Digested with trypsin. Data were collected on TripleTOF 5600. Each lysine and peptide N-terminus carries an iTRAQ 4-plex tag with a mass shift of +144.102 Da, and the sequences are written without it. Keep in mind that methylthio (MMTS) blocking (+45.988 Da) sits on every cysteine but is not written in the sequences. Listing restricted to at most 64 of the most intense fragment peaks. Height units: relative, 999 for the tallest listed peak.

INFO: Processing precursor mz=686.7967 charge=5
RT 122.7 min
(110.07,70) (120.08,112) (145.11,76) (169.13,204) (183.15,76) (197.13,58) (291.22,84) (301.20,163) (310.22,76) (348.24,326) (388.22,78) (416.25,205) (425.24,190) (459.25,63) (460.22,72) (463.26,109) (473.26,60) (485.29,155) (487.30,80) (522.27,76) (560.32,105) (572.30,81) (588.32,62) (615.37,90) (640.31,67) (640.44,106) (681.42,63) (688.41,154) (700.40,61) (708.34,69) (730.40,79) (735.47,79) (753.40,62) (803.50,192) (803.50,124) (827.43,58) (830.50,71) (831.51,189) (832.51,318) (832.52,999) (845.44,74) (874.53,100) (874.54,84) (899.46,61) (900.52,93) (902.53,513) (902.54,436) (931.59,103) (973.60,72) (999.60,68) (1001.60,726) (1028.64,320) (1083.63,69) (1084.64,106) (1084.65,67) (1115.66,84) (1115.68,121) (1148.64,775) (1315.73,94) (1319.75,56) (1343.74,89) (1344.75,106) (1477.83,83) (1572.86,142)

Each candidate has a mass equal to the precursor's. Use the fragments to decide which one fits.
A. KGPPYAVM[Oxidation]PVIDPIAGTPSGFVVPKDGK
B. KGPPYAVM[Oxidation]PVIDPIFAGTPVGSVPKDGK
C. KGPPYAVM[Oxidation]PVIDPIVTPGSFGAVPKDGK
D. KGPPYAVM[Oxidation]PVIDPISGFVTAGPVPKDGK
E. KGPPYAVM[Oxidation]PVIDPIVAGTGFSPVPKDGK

Candidate E, KGPPYAVM[Oxidation]PVIDPIVAGTGFSPVPKDGK. Matched b and y ions by option: 13 for A, 13 for B, 13 for C, 14 for D and 17 for E.

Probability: 99%
What each peak is:
- 291.22: y1
- 348.24: y2
- 463.26: y3
- 735.47: y4
- 832.52: y5
- 931.59: y6
- 1028.64: y7
- 1115.66: y8
- 1319.75: y10
- 1477.83: y12
- 831.51: b5
- 416.25: b5^2+
- 902.53: b6
- 1001.60: b7
- 1148.64: b8
- 1344.75: b10
- 1572.86: b12
- 730.40: y12-18^2+
- 1084.64: y19-17^2+
- 803.50: a5
- 874.54: a6
- 169.13: int. PV-28
- 197.13: int. PV
- 485.29: int. PKD
- 120.08: immonium F
- 145.11: intact tag